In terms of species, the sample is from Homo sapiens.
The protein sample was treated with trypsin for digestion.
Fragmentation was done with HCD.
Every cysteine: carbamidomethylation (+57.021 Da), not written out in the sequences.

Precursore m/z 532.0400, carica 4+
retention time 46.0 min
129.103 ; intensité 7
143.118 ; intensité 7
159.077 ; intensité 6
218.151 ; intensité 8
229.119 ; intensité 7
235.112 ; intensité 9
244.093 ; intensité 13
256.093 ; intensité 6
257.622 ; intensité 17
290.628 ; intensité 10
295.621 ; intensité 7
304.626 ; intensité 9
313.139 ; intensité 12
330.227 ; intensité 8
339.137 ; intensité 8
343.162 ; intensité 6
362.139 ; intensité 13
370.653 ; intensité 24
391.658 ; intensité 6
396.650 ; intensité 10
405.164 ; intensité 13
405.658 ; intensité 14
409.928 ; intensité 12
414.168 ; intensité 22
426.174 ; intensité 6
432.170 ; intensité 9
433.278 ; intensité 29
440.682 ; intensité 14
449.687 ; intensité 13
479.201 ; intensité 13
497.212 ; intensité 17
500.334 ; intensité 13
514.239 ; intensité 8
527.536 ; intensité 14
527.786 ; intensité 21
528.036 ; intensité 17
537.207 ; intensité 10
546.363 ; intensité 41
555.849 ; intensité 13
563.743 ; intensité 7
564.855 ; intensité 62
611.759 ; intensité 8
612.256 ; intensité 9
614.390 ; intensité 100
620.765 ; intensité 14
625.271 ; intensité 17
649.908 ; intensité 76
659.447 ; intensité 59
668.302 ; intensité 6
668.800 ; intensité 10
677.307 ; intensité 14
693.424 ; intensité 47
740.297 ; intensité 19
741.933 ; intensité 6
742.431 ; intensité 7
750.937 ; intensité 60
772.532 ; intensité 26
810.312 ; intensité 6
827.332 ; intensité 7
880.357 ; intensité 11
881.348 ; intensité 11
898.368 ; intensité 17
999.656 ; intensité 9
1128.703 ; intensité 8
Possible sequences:
1) SNHSAQDSAVENLLLLSKAK - very high
Modifications: none; Monoisotopic mass: 2124.1175 Da; Precursor error: +6.3 ppm; Organism: Homo sapiens; Precursor neutral mass: 2124.131 Da
Assignments:
129.103 ; intensité 7 <y_1-H2O>
143.118 ; intensité 7 <unassigned>
159.077 ; intensité 6 <int(SA)>
218.151 ; intensité 8 <y_2>
229.119 ; intensité 7 <int(VE)>
235.112 ; intensité 9 <unassigned>
244.093 ; intensité 13 <int(QD)>
256.093 ; intensité 6 <unassigned>
257.622 ; intensité 17 <unassigned>
290.628 ; intensité 10 <unassigned>
295.621 ; intensité 7 <unassigned>
304.626 ; intensité 9 <b_6-NH3²⁺>
313.139 ; intensité 12 <b_6²⁺>
330.227 ; intensité 8 <y_6²⁺>
339.137 ; intensité 8 <unassigned>
343.162 ; intensité 6 <int(VEN)>
362.139 ; intensité 13 <b_7-NH3²⁺>
370.653 ; intensité 24 <b_7²⁺>
391.658 ; intensité 6 <unassigned>
396.650 ; intensité 10 <unassigned>
405.164 ; intensité 13 <b_8-H2O²⁺>
405.658 ; intensité 14 <b_8-NH3²⁺>
409.928 ; intensité 12 <y_11³⁺>
414.168 ; intensité 22 <b_8²⁺>
426.174 ; intensité 6 <b_4>
432.170 ; intensité 9 <unassigned>
433.278 ; intensité 29 <y_4>
440.682 ; intensité 14 <b_9-H2O²⁺>
449.687 ; intensité 13 <b_9²⁺>
479.201 ; intensité 13 <b_5-H2O>
497.212 ; intensité 17 <b_5>
500.334 ; intensité 13 <y_9²⁺>
514.239 ; intensité 8 <unassigned>
527.536 ; intensité 14 <p-H2O⁴⁺>
527.786 ; intensité 21 <p-NH3⁴⁺>
528.036 ; intensité 17 <p-NH3⁴⁺ 13C>
537.207 ; intensité 10 <unassigned>
546.363 ; intensité 41 <y_5>
555.849 ; intensité 13 <y_10-H2O²⁺>
563.743 ; intensité 7 <b_11²⁺>
564.855 ; intensité 62 <y_10²⁺>
611.759 ; intensité 8 <b_12-H2O²⁺>
612.256 ; intensité 9 <b_12-NH3²⁺>
614.390 ; intensité 100 <y_11²⁺>
620.765 ; intensité 14 <b_12²⁺>
625.271 ; intensité 17 <b_6>
649.908 ; intensité 76 <y_12²⁺>
659.447 ; intensité 59 <y_6>
668.302 ; intensité 6 <b_13-H2O²⁺>
668.800 ; intensité 10 <b_13-NH3²⁺>
677.307 ; intensité 14 <b_13²⁺>
693.424 ; intensité 47 <y_13²⁺>
740.297 ; intensité 19 <b_7>
741.933 ; intensité 6 <y_14-H2O²⁺>
742.431 ; intensité 7 <y_14-NH3²⁺>
750.937 ; intensité 60 <y_14²⁺>
772.532 ; intensité 26 <y_7>
810.312 ; intensité 6 <unassigned>
827.332 ; intensité 7 <b_8>
880.357 ; intensité 11 <b_9-H2O>
881.348 ; intensité 11 <b_9-NH3>
898.368 ; intensité 17 <b_9>
999.656 ; intensité 9 <y_9>
1128.703 ; intensité 8 <y_10>